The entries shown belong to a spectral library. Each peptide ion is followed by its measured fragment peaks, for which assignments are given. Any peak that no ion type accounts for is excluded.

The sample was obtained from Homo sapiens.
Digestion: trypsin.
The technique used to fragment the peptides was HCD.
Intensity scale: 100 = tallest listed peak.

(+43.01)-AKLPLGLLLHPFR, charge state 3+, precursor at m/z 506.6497
{110.072, 25} (imm(H)), {120.081, 14} (imm(F)), {175.119, 21} (y1), {183.149, 68} (int(LP-CO)), {211.144, 30} (int(LP))
{226.118, 57} (b2-NH3), {243.145, 90} (b2), {268.165, 31} (int(PLG)), {278.653, 11} (y4++), {284.197, 9} (int(LGL))
{339.201, 11} (b3-NH3), {356.227, 17} (b3), {381.249, 28} (int(LPLG)), {388.241, 28} (y10+++), {419.239, 66} (y3)
{476.790, 18} (y8++), {494.332, 17} (int(PLGLL)), {533.335, 17} (y9++), {556.299, 57} (y4), {581.858, 100} (y10++)
{607.413, 11} (int(PLGLLL)), {638.403, 16} (y11++), {638.899, 22} (y11++ M+1), {669.381, 45} (y5), {782.467, 48} (y6)
{952.572, 62} (y8), {1065.652, 22} (y9)
Confidence in the match: very strong

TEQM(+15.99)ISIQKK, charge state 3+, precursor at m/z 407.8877
{129.102, 44} (y1-H2O), {130.086, 15} (y1-NH3), {147.112, 25} (y1), {203.102, 95} (a2), {231.097, 33} (b2)
{275.207, 35} (y2), {359.156, 20} (b3), {385.255, 19} (y3-H2O), {386.238, 29} (y3-NH3), {403.265, 30} (y3)
{487.278, 53} (y8-H2O++), {487.774, 72} (y8-NH3++), {496.287, 19} (y8++), {506.191, 26} (b4), {516.351, 45} (y4)
{551.800, 28} (y9-H2O++), {552.301, 29} (y9-H2O++ M+1), {560.806, 14} (y9++), {603.381, 100} (y5), {716.463, 31} (y6)
Confidence in the match: very strong